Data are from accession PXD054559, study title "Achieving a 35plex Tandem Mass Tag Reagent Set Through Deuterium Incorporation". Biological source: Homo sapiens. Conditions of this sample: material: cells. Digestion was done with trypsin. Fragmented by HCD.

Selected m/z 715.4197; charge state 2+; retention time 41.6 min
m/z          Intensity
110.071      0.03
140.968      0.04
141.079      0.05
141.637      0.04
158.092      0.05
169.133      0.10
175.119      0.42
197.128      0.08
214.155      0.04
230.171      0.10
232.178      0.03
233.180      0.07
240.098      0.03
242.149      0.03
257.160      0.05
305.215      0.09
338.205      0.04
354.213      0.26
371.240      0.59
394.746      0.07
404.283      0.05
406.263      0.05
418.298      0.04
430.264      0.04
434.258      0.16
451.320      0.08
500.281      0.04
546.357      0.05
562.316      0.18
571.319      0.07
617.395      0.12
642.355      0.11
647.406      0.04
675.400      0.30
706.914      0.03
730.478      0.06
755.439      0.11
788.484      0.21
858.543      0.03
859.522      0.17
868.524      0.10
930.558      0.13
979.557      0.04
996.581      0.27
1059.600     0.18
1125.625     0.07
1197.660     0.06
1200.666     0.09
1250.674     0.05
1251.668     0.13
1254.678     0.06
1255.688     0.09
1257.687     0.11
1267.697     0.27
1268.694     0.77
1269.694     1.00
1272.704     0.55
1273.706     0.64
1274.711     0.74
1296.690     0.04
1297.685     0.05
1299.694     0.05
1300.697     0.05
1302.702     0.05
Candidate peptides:
- (+304.21)-EQLLAAEPVR | 99%
Modifications: a TMTpro tag on the N-terminus
Chemical formula: C57[13C]7H109N15[15N]2O19
Matched intensity: 37%
Bonds covered: 8 of 9
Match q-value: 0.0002
Protein: UBX domain-containing protein 6 (UBXN6, Q9BZV1)
Organism: Homo sapiens
Peak identities: y3 (371.240), y1 (175.119), b3 (675.400), y9 (996.581), y3-NH3 (354.213), b4 (788.484), b2 (562.316), b7 (1059.600), b5 (859.522), b1 (434.258), b6 (930.558), y7 (755.439), y6 (642.355), y8 (868.524), tag ion (305.215), y5 (571.319), a1 (406.263), y1-NH3 (158.092), y2-NH3 (257.160), y9-NH3 (979.557), a3 (647.406), y4 (500.281)